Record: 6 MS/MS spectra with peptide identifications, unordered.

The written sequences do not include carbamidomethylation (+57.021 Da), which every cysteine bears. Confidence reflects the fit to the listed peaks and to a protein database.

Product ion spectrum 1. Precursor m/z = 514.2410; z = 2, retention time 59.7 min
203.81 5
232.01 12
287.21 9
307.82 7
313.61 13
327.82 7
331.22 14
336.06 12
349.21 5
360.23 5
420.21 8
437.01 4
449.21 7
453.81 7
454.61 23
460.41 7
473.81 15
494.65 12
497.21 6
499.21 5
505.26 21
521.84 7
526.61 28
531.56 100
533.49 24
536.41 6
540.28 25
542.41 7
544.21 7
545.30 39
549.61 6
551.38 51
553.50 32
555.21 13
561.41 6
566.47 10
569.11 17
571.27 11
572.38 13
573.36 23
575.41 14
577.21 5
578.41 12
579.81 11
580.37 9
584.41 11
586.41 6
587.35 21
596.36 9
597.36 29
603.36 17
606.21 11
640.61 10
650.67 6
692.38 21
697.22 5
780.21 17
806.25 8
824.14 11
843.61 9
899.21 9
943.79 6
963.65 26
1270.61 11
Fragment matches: 336.06 [b3], 360.23 [y4], 420.21 [y9 2+], 505.26 [precursor-H2O 2+], 540.28 [b5], 545.30 [y7], 597.36 [b6], 692.38 [y8], 697.22 [a8], 806.25 [b9-H2O]
Suggested sequence: MGM(ox)FGGAGVGK [85%]; alternatively M(ox)GMFGGAGVGK [15%]
Same sequence; the site is what is uncertain.
Protein match: ATP synthase subunit beta (atpD, A0A975BXK7)

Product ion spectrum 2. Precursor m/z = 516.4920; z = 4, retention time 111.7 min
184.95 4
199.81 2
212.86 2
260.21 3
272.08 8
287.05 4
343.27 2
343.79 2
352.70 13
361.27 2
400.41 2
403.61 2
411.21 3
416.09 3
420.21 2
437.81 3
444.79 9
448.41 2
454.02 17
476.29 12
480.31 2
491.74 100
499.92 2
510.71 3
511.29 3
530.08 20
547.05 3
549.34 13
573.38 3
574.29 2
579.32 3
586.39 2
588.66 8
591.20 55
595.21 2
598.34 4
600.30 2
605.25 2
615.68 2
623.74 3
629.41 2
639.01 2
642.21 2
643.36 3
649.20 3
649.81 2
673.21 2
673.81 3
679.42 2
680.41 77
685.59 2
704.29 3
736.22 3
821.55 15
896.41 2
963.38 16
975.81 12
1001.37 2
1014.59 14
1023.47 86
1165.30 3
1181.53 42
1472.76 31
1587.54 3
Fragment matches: 272.08 [y2], 352.70 [y6 2+], 444.79 [b7 2+], 454.02 [b11 3+], 476.29 [y4], 491.74 [b12 3+], 530.08 [b13 3+], 549.34 [b14 3+], 573.38 [y5-H2O], 579.32 [y10-H2O 2+], 588.66 [y10 2+], 591.20 [y5], 600.30 [b5], 623.74 [b10 2+], 643.36 [y11-H2O 2+], 680.41 [b11 2+], 704.29 [y6], 896.41 [b15 2+], 975.81 [y16 2+], 1472.76 [b12], 1587.54 [b13]
Suggested sequence: LKQDDCKDGWLLDGFPR [99%]
Protein match: Adenylate kinase (adk, A0A975BKU8)

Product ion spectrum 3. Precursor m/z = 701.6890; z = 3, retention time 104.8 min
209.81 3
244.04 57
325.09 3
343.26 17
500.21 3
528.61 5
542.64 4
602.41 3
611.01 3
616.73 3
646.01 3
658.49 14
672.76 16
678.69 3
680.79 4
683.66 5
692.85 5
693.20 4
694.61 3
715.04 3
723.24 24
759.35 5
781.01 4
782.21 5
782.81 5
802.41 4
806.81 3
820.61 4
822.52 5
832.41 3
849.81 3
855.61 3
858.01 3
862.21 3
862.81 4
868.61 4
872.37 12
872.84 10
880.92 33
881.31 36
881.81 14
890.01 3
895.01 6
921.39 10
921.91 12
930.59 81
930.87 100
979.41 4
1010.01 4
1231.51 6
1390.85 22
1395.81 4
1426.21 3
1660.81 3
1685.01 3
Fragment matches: 244.04 [y2], 343.26 [y3], 500.21 [b5], 542.64 [b11 2+], 658.49 [y6], 672.76 [b13 2+], 723.24 [b14 2+], 759.35 [y7], 781.01 [b15 2+], 802.41 [y15 2+], 822.52 [b16-H2O 2+], 855.61 [y8-NH3], 872.37 [y8], 881.31 [b17 2+], 921.39 [b18-H2O 2+], 930.87 [b18 2+], 1231.51 [b12]
Suggested sequence: MGSHSSPTGEIFLTDTVVPK [90%]
Protein match: Acyl-CoA dehydrogenase (acdA1, A0A975GL43)

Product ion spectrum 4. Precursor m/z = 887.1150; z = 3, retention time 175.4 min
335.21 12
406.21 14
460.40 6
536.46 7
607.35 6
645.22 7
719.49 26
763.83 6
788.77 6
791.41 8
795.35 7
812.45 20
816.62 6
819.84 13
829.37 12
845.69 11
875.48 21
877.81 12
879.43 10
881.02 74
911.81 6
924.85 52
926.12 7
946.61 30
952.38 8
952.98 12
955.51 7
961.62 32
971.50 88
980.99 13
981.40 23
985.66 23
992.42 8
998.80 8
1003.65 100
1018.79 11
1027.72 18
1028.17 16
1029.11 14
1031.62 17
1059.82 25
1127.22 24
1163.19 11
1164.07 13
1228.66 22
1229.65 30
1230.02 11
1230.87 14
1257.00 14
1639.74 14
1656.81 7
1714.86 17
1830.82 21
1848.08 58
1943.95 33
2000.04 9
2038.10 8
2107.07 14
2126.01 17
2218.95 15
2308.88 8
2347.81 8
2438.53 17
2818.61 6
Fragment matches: 335.21 [y3], 406.21 [y4], 719.49 [y7], 788.77 [y15 2+], 812.45 [b8], 829.37 [b16 2+], 845.69 [y16 2+], 881.02 [y17 2+], 924.85 [y18 2+], 946.61 [y9], 981.40 [y19 2+], 985.66 [y10-H2O], 1003.65 [y10], 1018.79 [b20-H2O 2+], 1027.72 [b20 2+], 1031.62 [y20 2+], 1163.19 [b23 2+], 1228.66 [b24 2+], 1257.00 [y25-H2O 2+ or b25 2+], 1656.81 [b16], 1848.08 [y18], 2107.07 [b21-H2O]
Suggested sequence: EIAQVGTISANNDETIGNIIAEAMGK [90%]
Protein match: Chaperonin GroEL (groL, A0A975BVW0)

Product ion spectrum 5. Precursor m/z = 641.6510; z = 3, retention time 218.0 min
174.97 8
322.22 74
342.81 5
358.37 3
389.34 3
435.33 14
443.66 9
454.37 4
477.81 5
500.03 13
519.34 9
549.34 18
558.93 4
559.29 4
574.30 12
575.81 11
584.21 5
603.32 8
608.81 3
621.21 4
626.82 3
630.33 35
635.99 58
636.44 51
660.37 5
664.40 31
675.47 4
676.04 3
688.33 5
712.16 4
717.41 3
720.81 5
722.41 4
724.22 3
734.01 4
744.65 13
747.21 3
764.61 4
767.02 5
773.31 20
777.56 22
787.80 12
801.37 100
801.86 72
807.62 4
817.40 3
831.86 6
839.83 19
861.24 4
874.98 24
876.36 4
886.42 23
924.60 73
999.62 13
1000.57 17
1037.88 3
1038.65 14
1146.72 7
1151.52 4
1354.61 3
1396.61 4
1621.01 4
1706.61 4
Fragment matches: 322.22 [y2], 389.34 [y6 2+], 435.33 [y3], 443.66 [b8 2+], 500.03 [b9 2+], 519.34 [y8 2+], 549.34 [y4], 559.29 [b5], 575.81 [y9 2+], 630.33 [b11 2+], 635.99 [precursor-H2O 3+], 664.40 [y5], 744.65 [b13 2+], 747.21 [y12 2+], 773.31 [b7], 777.56 [y6], 801.37 [b14 2+], 839.83 [y14 2+], 874.98 [b15 2+], 886.42 [b8], 924.60 [y7], 999.62 [b9], 1146.72 [b10]
Suggested sequence: DEEGQDVLIFIDNIFR [99%]
Protein match: ATP synthase subunit beta (atpD, A0A975BXK7)

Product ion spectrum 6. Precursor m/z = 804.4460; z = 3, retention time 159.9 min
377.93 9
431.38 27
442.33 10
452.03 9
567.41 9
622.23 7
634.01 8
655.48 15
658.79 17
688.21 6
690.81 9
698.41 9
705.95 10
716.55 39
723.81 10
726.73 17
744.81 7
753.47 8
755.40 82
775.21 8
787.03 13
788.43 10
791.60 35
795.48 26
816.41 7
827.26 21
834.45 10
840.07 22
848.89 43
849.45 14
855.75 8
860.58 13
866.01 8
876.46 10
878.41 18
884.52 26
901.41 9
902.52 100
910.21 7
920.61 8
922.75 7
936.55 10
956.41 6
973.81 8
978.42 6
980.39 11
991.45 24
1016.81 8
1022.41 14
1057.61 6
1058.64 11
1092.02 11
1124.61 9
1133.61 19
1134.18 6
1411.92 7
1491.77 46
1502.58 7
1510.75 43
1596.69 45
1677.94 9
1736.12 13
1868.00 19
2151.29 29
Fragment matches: 431.38 [y4], 452.03 [y8 2+], 567.41 [b6], 698.41 [y7-H2O], 705.95 [b13 2+], 716.55 [y7], 755.40 [b14 2+], 848.89 [b15 2+], 884.52 [y8-H2O], 902.52 [y8], 936.55 [b9-NH3], 991.45 [b18 2+], 1057.61 [y19 2+], 1677.94 [b15-H2O], 1868.00 [b17], 2151.29 [b20]
Suggested sequence: LAIVGLKEEDIDNVWGDLGLNK [90%]
Protein match: Nitrite/sulfite reductase (dnm_009930, A0A975GKT0)

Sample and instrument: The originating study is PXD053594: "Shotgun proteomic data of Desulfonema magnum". The sample was taken from Desulfonema magnum str. Montpellier. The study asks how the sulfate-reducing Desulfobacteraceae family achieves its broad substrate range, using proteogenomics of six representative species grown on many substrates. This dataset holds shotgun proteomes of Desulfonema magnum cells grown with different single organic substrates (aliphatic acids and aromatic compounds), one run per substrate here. Cleaved with trypsin. Acquisition instrument: Bruker Daltonics amaZon series. Fragment masses are of low resolution, good to about 0.5 m/z.